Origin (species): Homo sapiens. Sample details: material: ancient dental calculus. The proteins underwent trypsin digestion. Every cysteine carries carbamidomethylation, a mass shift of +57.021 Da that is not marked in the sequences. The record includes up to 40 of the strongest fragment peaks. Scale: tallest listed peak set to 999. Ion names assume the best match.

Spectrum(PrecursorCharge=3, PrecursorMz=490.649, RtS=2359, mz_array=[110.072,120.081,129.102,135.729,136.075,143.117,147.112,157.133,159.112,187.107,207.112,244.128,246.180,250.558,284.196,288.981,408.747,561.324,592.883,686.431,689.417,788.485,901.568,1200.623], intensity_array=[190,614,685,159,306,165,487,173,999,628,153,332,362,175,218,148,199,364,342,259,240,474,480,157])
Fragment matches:
147.112 → y1 +K
246.180 → y2 +V
561.324 → y5 +SVQ(deam)
689.417 → y6 +K
788.485 → y7 +V
901.568 → y8 +L
592.883 → y11^2+ +GLL
187.107 → b2 +VS
129.102 → y1-18
159.112 → a2
244.128 → int. SVG
284.196 → int. GLL
Call: VSVGLLLVKSVQ(deam)VK, 95%
Formula: C68H124N16O19 | Bond coverage: 8 of 13 | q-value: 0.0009 | Protein's organism: Homo sapiens